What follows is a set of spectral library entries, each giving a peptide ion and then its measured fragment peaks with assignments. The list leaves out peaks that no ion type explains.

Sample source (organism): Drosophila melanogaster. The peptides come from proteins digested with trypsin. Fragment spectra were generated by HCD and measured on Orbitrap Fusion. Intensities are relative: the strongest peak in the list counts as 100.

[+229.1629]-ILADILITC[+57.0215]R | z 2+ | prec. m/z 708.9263
<pre>
133.04/13 [imm. C(cam)]
175.12/56 [y1]
230.17/100 [whole tag]
315.26/23 [a1]
343.25/41 [b1]
419.17/13 [y3-NH3]
456.34/28 [b2]
642.40/72 [b4]
755.49/29 [b5]
775.45/42 [y6]
868.57/32 [b6]
961.51/25 [y8]
1074.59/37 [y9]
</pre>
Estimated probability: 0.99

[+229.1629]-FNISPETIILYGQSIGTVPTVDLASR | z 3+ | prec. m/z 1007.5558
<pre>
120.08/35 [imm. F]
136.08/31 [imm. Y]
175.12/19 [y1]
186.09/8 [int(GQ)]
199.11/11 [int(PT)]
201.12/10 [int(IS)]
221.09/8 [int(YG)]
227.10/10 [int(PE)]
230.17/16 [whole tag]
310.14/29 [int(PET-H2O)]
328.15/21 [int(PET)]
413.20/18 [int(PTVD)]
446.27/49 [y4]
491.28/9 [b2]
561.30/10 [y5]
576.37/7 [a3]
604.37/26 [b3]
673.39/9 [b4-H2O]
691.40/100 [b4]
858.47/78 [y8]
917.49/25 [b6]
1000.53/42 [b7-H2O]
1018.54/46 [b7]
1058.58/20 [y10]
1103.63/13 [a8]
1113.62/9 [b8-H2O]
1115.60/63 [y11]
1131.62/45 [b8]
1228.69/22 [y12]
1244.71/30 [b9]
1315.72/17 [y13]
1357.79/15 [b10]
1500.79/11 [y15]
</pre>
Estimated probability: 0.99

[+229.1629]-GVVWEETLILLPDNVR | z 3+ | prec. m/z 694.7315
<pre>
159.09/41 [imm. W]
175.12/43 [y1]
199.18/31 [int(LI-CO)]
213.09/32 [int(PD)]
227.18/32 [int(LI)]
230.17/31 [whole tag]
386.26/31 [b2]
388.23/67 [y3]
485.33/100 [b3]
583.28/23 [y5-NH3]
600.31/89 [y5]
671.41/78 [b4]
713.39/63 [y6]
790.42/24 [y13-H2O²⁺]
800.45/62 [b5]
826.48/77 [y7]
929.49/55 [b6]
939.56/36 [y8]
1012.53/57 [b7-H2O]
1030.54/52 [b7]
</pre>
Estimated probability: 0.99